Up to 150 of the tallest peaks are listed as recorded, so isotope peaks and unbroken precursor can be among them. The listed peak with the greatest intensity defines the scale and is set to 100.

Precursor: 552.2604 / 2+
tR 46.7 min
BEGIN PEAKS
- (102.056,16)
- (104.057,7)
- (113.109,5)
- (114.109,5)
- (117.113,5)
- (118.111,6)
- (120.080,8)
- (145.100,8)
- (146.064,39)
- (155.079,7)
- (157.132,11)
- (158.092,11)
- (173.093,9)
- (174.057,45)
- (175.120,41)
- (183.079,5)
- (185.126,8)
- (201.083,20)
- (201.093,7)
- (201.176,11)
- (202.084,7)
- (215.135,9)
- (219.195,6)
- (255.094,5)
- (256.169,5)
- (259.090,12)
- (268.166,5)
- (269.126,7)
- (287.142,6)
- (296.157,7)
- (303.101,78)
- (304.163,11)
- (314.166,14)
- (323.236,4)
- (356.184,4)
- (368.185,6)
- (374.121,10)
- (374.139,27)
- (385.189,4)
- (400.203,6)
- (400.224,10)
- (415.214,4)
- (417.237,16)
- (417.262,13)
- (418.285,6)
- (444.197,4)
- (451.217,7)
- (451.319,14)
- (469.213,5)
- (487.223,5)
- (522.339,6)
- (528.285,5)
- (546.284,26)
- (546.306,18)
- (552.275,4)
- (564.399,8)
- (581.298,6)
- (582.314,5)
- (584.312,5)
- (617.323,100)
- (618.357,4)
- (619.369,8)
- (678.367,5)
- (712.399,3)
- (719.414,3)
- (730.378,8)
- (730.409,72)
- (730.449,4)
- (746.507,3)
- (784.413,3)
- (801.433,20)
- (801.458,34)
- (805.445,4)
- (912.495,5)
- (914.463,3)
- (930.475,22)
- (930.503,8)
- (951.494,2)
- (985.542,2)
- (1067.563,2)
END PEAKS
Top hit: (ac)-MEALAELER
ID confidence: 99%
Calculated monoisotopic mass: 1102.5329 Da
Explained intensity: 57%
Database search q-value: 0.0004
Observed mass: 1102.506 Da
Peak labels:
175.120,y1
304.163,y2
546.284,y4
617.323,y5
730.409,y6
801.458,y7
930.503,y8
174.057,b1
303.101,b2
374.139,b3
487.223,b4
158.092,y1-NH3
400.224,y3-NH3
528.285,y4-H2O
712.399,y6-H2O
784.413,y7-NH3
912.495,y8-H2O
469.213,b4-H2O
146.064,a1
552.275,precursor++
102.056,imm(E)
113.109,reporter ion
114.109,reporter ion
117.113,reporter ion
118.111,reporter ion

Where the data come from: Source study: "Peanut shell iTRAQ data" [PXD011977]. The sample analysed here came from Arachis hypogaea. Recorded for this sample: run type: fraction series; material: shell; extract: high-pH reversed-phase peptide fraction; itraq channels: mixed treatment conditions. The peptides come from proteins digested with trypsin. The instrument in this experiment was TripleTOF 5600.